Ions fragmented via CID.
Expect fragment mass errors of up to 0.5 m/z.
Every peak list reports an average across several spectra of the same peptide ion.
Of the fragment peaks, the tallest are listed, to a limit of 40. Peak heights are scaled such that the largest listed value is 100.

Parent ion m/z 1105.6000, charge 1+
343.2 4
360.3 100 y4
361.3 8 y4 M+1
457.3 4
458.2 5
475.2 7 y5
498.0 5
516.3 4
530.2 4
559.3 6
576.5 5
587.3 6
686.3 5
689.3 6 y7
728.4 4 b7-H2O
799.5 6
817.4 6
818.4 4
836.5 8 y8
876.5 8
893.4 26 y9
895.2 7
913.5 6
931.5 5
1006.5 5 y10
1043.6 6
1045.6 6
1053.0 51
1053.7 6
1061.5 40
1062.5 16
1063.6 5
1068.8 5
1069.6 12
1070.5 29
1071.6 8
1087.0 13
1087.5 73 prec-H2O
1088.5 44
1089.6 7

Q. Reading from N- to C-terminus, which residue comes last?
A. Arginine (R).

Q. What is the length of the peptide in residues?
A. Its length is 11 residues.

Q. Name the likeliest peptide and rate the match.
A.
* VLGFITDAGGR: 99%